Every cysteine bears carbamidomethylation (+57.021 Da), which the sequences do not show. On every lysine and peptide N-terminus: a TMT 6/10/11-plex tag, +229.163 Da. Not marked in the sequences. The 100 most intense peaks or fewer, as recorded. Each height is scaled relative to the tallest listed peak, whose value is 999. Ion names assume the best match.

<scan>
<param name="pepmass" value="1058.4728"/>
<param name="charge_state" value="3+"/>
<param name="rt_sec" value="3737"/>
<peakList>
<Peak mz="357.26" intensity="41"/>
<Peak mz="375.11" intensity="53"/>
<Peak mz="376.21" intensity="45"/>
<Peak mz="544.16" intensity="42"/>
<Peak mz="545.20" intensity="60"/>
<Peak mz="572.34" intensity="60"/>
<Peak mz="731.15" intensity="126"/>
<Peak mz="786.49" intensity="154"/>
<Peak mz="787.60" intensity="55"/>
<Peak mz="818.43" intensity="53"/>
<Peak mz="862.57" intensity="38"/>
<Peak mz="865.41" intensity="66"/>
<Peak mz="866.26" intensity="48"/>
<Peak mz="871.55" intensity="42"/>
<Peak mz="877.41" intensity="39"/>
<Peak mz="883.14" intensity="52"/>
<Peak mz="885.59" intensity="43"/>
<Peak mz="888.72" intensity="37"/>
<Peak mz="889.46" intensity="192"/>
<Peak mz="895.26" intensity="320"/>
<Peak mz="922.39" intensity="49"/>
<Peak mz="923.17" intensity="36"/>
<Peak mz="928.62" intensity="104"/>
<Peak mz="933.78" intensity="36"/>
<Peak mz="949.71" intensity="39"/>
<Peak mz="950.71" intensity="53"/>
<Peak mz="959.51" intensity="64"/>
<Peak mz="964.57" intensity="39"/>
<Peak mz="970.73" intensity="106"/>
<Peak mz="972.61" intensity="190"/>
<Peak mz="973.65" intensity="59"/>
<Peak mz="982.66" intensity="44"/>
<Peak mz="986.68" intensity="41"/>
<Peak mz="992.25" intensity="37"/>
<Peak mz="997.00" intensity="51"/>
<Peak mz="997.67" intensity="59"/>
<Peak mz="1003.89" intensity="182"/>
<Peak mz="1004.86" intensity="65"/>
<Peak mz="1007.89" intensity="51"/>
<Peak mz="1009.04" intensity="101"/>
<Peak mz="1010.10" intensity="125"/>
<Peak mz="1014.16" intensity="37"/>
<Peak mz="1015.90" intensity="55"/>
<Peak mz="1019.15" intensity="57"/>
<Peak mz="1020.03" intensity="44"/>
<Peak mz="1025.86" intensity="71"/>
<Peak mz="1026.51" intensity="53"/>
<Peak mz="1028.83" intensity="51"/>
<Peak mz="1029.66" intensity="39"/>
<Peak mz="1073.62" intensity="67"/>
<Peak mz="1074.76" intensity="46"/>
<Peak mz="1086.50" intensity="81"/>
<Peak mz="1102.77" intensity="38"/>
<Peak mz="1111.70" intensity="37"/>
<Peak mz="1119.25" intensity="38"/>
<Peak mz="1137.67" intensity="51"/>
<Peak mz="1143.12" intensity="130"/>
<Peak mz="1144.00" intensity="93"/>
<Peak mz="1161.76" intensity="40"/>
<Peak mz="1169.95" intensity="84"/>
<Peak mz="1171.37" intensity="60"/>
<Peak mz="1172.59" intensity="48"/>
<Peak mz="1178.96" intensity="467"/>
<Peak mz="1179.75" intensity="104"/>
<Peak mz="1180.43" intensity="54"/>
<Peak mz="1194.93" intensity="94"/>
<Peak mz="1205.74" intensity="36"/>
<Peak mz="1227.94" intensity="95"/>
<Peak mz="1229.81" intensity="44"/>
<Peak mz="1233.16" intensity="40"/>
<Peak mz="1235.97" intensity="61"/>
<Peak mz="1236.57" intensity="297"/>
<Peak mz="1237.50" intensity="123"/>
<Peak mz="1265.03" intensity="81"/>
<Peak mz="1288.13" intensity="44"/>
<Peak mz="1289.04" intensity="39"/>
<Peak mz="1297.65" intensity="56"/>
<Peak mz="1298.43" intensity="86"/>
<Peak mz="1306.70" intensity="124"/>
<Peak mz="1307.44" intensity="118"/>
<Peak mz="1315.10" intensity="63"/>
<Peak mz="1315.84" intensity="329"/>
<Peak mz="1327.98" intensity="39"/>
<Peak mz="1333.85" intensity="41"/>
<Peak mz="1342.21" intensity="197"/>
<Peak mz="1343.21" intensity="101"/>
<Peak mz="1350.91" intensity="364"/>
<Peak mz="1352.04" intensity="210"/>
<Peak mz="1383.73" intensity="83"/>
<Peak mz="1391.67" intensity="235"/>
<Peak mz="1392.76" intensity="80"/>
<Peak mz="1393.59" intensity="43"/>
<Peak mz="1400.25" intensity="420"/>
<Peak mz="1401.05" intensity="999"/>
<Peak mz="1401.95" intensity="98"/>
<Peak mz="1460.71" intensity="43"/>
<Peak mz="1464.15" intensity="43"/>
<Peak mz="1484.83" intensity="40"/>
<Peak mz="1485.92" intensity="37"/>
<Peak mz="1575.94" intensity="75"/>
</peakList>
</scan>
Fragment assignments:
y3 +QDL 375.11
y5 +AV 545.20
y8 +DGT 818.43
y9 +A 889.46
y22²⁺ 1194.93
b3 +DNL 572.34
b5 +TL 786.49
b6 +W 972.61
b7 +T 1073.62
b11 1460.71
b11²⁺ 731.15
b12 +D 1575.94
b18²⁺ 1143.12
b19²⁺ +A 1178.96
b21²⁺ +DG 1265.03
b22²⁺ +T 1315.10
b23²⁺ +A 1350.91
b24²⁺ +V 1400.25
b25²⁺ +Q 1464.15
y3-H2O 357.26
y9-H2O 871.55
b19-H2O²⁺ or b19-NH3²⁺ 1169.95
b5 isotope 787.60
b6 isotope 973.65
b7 isotope 1074.76
Suggested sequence: DNLTLWTSDNADNNHDN[Deamidated]NADGTAVQDL
ID confidence: 0.25
Other contenders: DNLTLWTSDNADNN[Deamidated]HDNNADGTAVQDL, 0.25; DNLTLWTSDNADNNHDNN[Deamidated]ADGTAVQDL, 0.25; DNLTLWTSDNADN[Deamidated]NHDNNADGTAVQDL, 0.15
Too few site-determining ions to place the modification firmly.
Taxon: Pelagomonas calceolata | Observed mass: 3172.397 Da

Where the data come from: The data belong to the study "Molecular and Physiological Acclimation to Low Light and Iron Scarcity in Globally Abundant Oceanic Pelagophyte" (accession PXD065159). Sample: Pelagomonas calceolata. Protein cleavage by trypsin. Tandem mass spectra were obtained on LTQ Orbitrap Velos by means of CID fragmentation. Fragment m/z values are accurate only to about 0.5.